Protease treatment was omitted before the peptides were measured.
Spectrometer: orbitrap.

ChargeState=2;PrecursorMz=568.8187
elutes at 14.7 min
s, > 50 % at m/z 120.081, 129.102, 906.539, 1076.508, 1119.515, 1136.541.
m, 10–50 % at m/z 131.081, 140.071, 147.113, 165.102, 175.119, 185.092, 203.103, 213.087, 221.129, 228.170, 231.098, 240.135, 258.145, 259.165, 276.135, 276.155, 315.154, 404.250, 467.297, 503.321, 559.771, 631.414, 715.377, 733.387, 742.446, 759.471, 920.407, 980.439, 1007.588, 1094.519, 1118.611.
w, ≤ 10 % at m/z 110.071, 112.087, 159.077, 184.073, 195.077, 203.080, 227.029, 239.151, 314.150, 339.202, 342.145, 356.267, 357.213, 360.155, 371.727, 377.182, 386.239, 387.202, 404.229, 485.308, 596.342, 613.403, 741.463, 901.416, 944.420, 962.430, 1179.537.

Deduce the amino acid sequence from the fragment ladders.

Precursor m/z 568.8187, charge 2+, neutral mass 1135.623 Da.

Beginning at water plus a proton (19.018), read the y ions from the C-terminus:
y1 147.113: +128.095 = K
y2 276.155: +129.042 = E
y3 404.250: +128.095 = K
y4 503.321: +99.071 = V
y5 631.414: +128.093 = K
y6 759.471: +128.057 = Q
y7 906.539: +147.068 = F
y8 1007.588: +101.049 = T
Step from the last y ion to MH+: 129.04 = E

For the b series, read from the N-terminus and start from a proton (1.007):
b2 231.098: +230.091 = a mass that would fit E + T, or M + V
b(n) 733.387: +502.289 = residues left unassigned
Step from the last b ion to MH+ less water: 385.23 = residues left unassigned

The matching sequence is ETFQKVKEK, which has a calculated mass of 1135.624 Da.

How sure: near certain, 99%
Ions assigned: immonium F = 120.08; y(1)-H2O+ = 129.10; y(7)+ = 906.54; y(5)+ = 631.41; y(1)+ = 147.11; y(2)-H2O+ = 258.15; y(4)+ = 503.32; internal-FQ = 276.14; b(2)-H2O+ = 213.09; y(2)+ = 276.16; y(3)+ = 404.25; a(2)+ = 203.10; y(6)-NH3+ = 742.45; b(6)-H2O+ = 715.38; y(8)+ = 1007.59; y(6)+ = 759.47; b(6)+ = 733.39; internal-KV = 228.17; b(2)+ = 231.10; b(3)-H2O+ = 360.16; y(6)-H2O+ = 741.46; y(5)-H2O+ = 613.40; internal-TFQ = 377.18; internal-VKE-H2O = 339.20; y(4)-H2O+ = 485.31; internal-VKE = 357.21; y(6)-NH3++ = 371.73; y(3)-H2O+ = 386.24; internal-KVK = 356.27; internal-FQK = 404.23